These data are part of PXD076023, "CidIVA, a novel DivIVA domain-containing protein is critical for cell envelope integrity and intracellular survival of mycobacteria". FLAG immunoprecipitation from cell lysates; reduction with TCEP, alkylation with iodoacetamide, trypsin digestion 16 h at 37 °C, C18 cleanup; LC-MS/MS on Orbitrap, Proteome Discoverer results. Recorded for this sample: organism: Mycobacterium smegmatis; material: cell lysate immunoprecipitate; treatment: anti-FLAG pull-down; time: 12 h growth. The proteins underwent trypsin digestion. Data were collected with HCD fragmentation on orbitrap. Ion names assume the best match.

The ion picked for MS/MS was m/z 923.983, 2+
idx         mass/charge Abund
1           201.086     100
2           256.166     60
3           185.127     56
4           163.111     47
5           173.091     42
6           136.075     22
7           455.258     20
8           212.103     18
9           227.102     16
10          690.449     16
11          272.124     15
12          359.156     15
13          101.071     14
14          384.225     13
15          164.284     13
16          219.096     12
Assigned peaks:
219.096: y2 +EA
185.127: b2 +AL
256.166: b3 +A
384.225: b5 +AG
455.258: b6 +A
201.086: y2-H2O
272.124: y3-H2O
173.091: int(TA)
359.156: int(GTAE)
Peptide: ALAAGASTAMLGSLLAGTAEA
Probability correct: 90%
Explained intensity: 70%; Bond coverage: 5 of 20; Measured neutral mass: 1845.951 Da; Cleavage: one end was not made by the enzyme; Order not fixed by the main ion series: A1-L2, A4-G5, S7-A19, E20-A21